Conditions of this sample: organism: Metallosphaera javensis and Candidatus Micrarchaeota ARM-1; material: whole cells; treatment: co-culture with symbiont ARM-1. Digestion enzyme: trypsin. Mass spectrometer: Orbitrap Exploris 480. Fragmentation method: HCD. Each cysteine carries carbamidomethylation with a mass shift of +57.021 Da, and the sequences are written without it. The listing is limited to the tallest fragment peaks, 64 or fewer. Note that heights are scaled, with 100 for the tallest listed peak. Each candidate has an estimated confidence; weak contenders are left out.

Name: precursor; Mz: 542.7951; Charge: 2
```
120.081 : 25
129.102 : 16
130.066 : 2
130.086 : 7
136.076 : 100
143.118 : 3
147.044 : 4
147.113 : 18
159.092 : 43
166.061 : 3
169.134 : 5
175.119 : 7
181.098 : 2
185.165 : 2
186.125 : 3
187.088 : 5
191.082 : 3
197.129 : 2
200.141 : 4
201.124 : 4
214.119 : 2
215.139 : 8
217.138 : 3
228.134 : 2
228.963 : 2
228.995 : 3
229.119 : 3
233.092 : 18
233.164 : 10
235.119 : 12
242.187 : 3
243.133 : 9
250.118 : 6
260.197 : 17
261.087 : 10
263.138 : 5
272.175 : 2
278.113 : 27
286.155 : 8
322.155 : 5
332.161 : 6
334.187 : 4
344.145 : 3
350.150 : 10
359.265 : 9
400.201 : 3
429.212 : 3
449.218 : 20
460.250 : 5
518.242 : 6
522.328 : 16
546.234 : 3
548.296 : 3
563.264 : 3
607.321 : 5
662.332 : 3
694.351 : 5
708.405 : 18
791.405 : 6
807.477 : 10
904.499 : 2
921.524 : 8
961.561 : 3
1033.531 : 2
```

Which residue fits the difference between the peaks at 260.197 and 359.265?
The spacing of 99.068 matches valine (V), whose residue mass is 99.068.

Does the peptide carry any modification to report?
None.

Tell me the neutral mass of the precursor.
Subtract 1.00728 from the m/z and multiply the result by 2: 1083.576 Da.

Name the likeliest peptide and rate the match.
YNVWYVLK
Est. probability: 99%
Other candidates: none

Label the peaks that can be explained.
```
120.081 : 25 [n/a]
129.102 : 16 [y1-H2O]
130.066 : 2 [n/a]
130.086 : 7 [y1-NH3]
136.076 : 100 [imm Y]
143.118 : 3 [n/a]
147.044 : 4 [n/a]
147.113 : 18 [y1]
159.092 : 43 [imm W]
166.061 : 3 [n/a]
169.134 : 5 [n/a]
175.119 : 7 [n/a]
181.098 : 2 [n/a]
185.165 : 2 [n/a]
186.125 : 3 [internal-NV-CO]
187.088 : 5 [n/a]
191.082 : 3 [n/a]
197.129 : 2 [n/a]
200.141 : 4 [n/a]
201.124 : 4 [n/a]
214.119 : 2 [internal-NV]
215.139 : 8 [n/a]
217.138 : 3 [n/a]
228.134 : 2 [n/a]
228.963 : 2 [n/a]
228.995 : 3 [n/a]
229.119 : 3 [n/a]
233.092 : 18 [n/a]
233.164 : 10 [n/a]
235.119 : 12 [n/a]
242.187 : 3 [y2-H2O]
243.133 : 9 [n/a]
250.118 : 6 [a2]
260.197 : 17 [y2]
261.087 : 10 [b2-NH3]
263.138 : 5 [internal-YV]
272.175 : 2 [n/a]
278.113 : 27 [b2]
286.155 : 8 [internal-VW]
322.155 : 5 [internal-WY-CO]
332.161 : 6 [n/a]
334.187 : 4 [n/a]
344.145 : 3 [n/a]
350.150 : 10 [internal-WY]
359.265 : 9 [y3]
400.201 : 3 [internal-NVW]
429.212 : 3 [n/a]
449.218 : 20 [internal-VWY]
460.250 : 5 [n/a]
518.242 : 6 [n/a]
522.328 : 16 [y4]
546.234 : 3 [b4-NH3]
548.296 : 3 [n/a]
563.264 : 3 [b4]
607.321 : 5 [n/a]
662.332 : 3 [n/a]
694.351 : 5 [n/a]
708.405 : 18 [y5]
791.405 : 6 [n/a]
807.477 : 10 [y6]
904.499 : 2 [y7-NH3]
921.524 : 8 [y7]
961.561 : 3 [n/a]
1033.531 : 2 [n/a]
```

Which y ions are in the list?
y1, y2, y3, y4, y5, y6 and y7.

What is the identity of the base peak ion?
For m/z 136.076, the assignment is imm Y: the immonium ion of tyrosine.